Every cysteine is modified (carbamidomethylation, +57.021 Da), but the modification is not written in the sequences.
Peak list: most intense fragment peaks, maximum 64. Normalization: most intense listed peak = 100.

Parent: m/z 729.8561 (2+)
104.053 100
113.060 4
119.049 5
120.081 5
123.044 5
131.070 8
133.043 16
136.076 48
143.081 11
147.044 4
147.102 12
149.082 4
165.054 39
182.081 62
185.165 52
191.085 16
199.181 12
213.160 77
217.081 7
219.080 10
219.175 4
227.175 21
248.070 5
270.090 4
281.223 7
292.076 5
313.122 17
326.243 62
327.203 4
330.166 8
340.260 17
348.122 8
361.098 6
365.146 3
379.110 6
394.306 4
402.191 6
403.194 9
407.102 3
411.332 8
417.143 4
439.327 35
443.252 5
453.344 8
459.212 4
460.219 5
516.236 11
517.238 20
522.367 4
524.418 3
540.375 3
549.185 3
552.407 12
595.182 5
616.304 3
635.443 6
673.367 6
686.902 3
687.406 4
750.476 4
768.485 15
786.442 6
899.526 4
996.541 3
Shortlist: {"VLLLITDMCSMY": "99%"}
Modified residues: only the fixed ones | Chemical formula: C64H107N13O19S3 | Precursor error: +0.6 ppm | Share of listed intensity explained: 75% | Bond coverage: 8 of 11 | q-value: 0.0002
Annotated peaks:
104.053 100 immonium M
113.060 4 ?
119.049 5 ?
120.081 5 ?
123.044 5 ?
131.070 8 ?
133.043 16 immonium C(cam)
136.076 48 immonium Y
143.081 11 ?
147.044 4 ?
147.102 12 ?
149.082 4 ?
165.054 39 ?
182.081 62 y1
185.165 52 a2
191.085 16 SM-CO internal
199.181 12 LL-CO internal
213.160 77 b2
217.081 7 TD internal
219.080 10 SM internal
219.175 4 ?
227.175 21 LL internal
248.070 5 CS internal
270.090 4 ?
281.223 7 ?
292.076 5 MC internal
313.122 17 y2
326.243 62 b3
327.203 4 ?
330.166 8 ITD internal
340.260 17 LLL internal
348.122 8 TDM internal
361.098 6 MCS-H2O internal
365.146 3 ?
379.110 6 MCS internal
394.306 4 ?
402.191 6 ?
403.194 9 ?
407.102 3 DMC internal
411.332 8 a4
417.143 4 ?
439.327 35 b4
443.252 5 LITD internal
453.344 8 LLLI internal
459.212 4 ?
460.219 5 ?
516.236 11 ?
517.238 20 ?
522.367 4 ?
524.418 3 a5
540.375 3 ?
549.185 3 ?
552.407 12 b5
595.182 5 ?
616.304 3 ?
635.443 6 b6-H2O
673.367 6 ?
686.902 3 ?
687.406 4 ?
750.476 4 b7-H2O
768.485 15 b7
786.442 6 ?
899.526 4 b8
996.541 3 ?

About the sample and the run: The sample was digested using trypsin. Mass spectrometer: Q Exactive HF. Fragmentation method: HCD.